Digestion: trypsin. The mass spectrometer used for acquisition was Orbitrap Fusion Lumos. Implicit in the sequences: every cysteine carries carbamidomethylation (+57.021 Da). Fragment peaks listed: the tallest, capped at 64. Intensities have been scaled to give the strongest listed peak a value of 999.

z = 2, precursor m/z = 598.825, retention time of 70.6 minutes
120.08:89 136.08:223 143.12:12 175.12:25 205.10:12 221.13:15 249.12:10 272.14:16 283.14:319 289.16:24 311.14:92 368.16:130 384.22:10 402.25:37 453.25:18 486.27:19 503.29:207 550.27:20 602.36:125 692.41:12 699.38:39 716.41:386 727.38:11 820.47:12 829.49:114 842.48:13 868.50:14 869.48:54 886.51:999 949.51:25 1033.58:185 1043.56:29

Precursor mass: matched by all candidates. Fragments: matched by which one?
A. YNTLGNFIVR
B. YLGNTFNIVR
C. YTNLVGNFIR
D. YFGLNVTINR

D, namely YFGLNVTINR.

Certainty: 99%
Peak assignments:
- 175.12: y1
- 289.16: y2
- 402.25: y3
- 503.29: y4
- 602.36: y5
- 716.41: y6
- 829.49: y7
- 886.51: y8
- 1033.58: y9
- 311.14: b2
- 368.16: b3
- 272.14: y2-NH3
- 486.27: y4-NH3
- 699.38: y6-NH3
- 868.50: y8-H2O
- 869.48: y8-NH3
- 283.14: a2
- 205.10: internal FG
- 384.22: internal GLNV
- 120.08: F immonium
- 136.08: Y immonium